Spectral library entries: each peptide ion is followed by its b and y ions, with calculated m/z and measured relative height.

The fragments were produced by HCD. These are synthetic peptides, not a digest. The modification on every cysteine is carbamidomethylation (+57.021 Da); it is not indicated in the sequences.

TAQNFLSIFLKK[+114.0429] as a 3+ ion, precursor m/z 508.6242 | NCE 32
173.0921 140 b(2)
261.1557 80 y(1)
301.1506 50 b(3)
325.2052 90 y(4)^2
381.7473 30 y(5)^2
389.2507 480 y(2)
415.1936 180 b(4)
502.3347 480 y(3)
555.3395 10 y(8)^2
562.2620 410 b(5)
649.4032 999 y(4)
675.3461 50 b(6)
762.3781 30 b(7)
762.4872 190 y(5)
849.5193 559 y(6)
962.6033 70 y(7)
1109.6718 30 y(8)
1223.7147 20 y(9)

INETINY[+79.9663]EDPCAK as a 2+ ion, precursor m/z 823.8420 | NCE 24
147.1128 40 y(1)
218.1499 30 y(2)
228.1343 320 b(2)
357.1768 300 b(3)
458.2245 290 b(4)
475.2333 869 y(4)
571.3086 160 b(5)
590.2603 160 y(5)
595.2334 40 y(9)^2
710.2785 240 y(11)^2
719.3029 230 y(6)
767.3000 290 y(12)^2
928.3812 100 b(7)
962.3325 260 y(7)
1057.4238 40 b(8)
1076.3755 999 y(8)
1172.4507 310 b(9)
1189.4595 470 y(9)
1290.5072 440 y(10)
1419.5498 180 y(11)

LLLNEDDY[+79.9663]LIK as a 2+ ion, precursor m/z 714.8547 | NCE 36
147.1128 240 y(1)
227.1754 999 b(2)
260.1969 160 y(2)
340.2595 40 b(3)
373.2809 150 y(3)
616.3106 270 y(4)
731.3375 290 y(5)
846.3645 360 y(6)
975.4070 190 y(7)
1056.4286 40 b(8)
1089.4500 490 y(8)
1202.5341 330 y(9)
1315.6182 40 y(10)

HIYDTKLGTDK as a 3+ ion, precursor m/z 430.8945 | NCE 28
147.1128 230 y(1)
251.1503 549 b(2)
262.1397 110 y(2)
267.1501 20 y(5)^2
331.1976 90 y(6)^2
363.1874 70 y(3)
379.6952 20 b(6)^2
381.7214 589 y(7)^2
414.2136 80 b(3)
420.2089 490 y(4)
436.2372 60 b(7)^2
439.2349 20 y(8)^2
520.7666 160 y(9)^2
529.2405 749 b(4)
533.2930 999 y(5)
572.7853 70 b(10)^2
577.3086 90 y(10)^2
630.2882 120 b(5)
661.3879 80 y(6)
758.3832 70 b(6)
762.4356 60 y(7)
877.4625 70 y(8)
1040.5259 30 y(9)

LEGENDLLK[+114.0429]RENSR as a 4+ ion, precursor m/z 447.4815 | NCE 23
243.1339 250 b(2)
331.1725 100 y(5)^2
339.5247 50 y(7)^3
376.1939 20 y(3)
377.2194 120 y(8)^3
415.5617 30 y(9)^3
429.1980 40 b(4)
452.2414 400 y(6)^2
453.5760 100 y(10)^3
496.5902 80 y(11)^3
508.7834 999 y(7)^2
515.5974 939 y(12)^3
543.2409 40 b(5)
558.6116 280 y(13)^3
565.3254 290 y(8)^2
622.8389 210 y(9)^2
658.2679 310 b(6)
679.8604 490 y(10)^2
744.3817 30 y(11)^2
771.3519 60 b(7)
772.8924 30 y(12)^2

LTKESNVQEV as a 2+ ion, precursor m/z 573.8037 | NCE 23
118.0863 190 y(1)
215.1390 266 b(2)
247.1288 455 y(2)
343.2340 63 b(3)
375.1874 367 y(3)
450.7429 417 b(8)^2
515.2642 999 b(9)^2
559.3086 114 b(5)
673.3515 240 b(6)
772.4199 658 b(7)
900.4785 885 b(8)
932.4683 379 y(8)
1029.5211 253 b(9)
1033.5160 164 y(9)

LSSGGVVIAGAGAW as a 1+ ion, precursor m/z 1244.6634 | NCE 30
201.1234 80 b(2)
205.0972 150 y(1)
276.1343 80 y(2)
333.1557 60 y(3)
402.1983 120 b(5)
404.1928 100 y(4)
461.2143 110 y(5)
501.2667 789 b(6)
532.2514 260 y(6)
600.3351 999 b(7)
645.3355 140 y(7)
713.4192 250 b(8)
784.4564 180 b(9)
841.4778 120 b(10)
912.5149 90 b(11)
969.5364 100 b(12)
1040.5735 120 b(13)

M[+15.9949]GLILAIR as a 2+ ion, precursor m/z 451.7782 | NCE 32
175.1190 200 y(1)
205.0641 370 b(2)
288.2030 90 y(2)
318.1482 480 b(3)
359.2401 340 y(3)
472.3242 729 y(4)
585.4083 999 y(5)
615.3535 20 b(6)
698.4923 200 y(6)
755.5138 270 y(7)

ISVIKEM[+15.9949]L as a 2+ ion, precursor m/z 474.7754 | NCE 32
132.1019 70 y(1)
201.1234 460 b(2)
279.1373 130 y(2)
300.1918 130 b(3)
325.1831 10 y(5)^2
408.1799 160 y(3)
536.2748 999 y(4)
649.3589 779 y(5)
670.4134 20 b(6)
748.4274 430 y(6)
817.4488 90 b(7)
835.4594 729 y(7)